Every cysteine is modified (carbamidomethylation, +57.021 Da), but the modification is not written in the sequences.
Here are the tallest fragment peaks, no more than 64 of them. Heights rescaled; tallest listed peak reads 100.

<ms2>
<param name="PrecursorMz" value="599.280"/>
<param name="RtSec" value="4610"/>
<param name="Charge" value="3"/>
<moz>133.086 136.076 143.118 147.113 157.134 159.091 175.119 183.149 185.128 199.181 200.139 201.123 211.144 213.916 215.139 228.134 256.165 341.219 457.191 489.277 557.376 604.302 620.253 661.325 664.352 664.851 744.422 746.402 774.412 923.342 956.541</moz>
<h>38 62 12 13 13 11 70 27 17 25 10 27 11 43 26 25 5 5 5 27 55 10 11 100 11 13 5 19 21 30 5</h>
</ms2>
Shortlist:
1) TPEEYMGDVIGDINSR, probability 0.99
Modifications: none
Molecular formula: C75H118N20O29S
Matched intensity: 49%
Backbone bonds with an ion: 8 of 15
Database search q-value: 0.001
Residues the ladder does not order: T1-E4, M6-D8, I13-S15
What each peak is: y6 (661.325), y1 (175.119), imm Y (136.076), b8 (923.342), y4 (489.277), internal IN (228.134), y7 (774.412), b5 (620.253), y5 (604.302), internal IN-CO (200.139), b4 (457.191)

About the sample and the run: The peptides result from digestion with trypsin. Acquisition instrument: Q Exactive.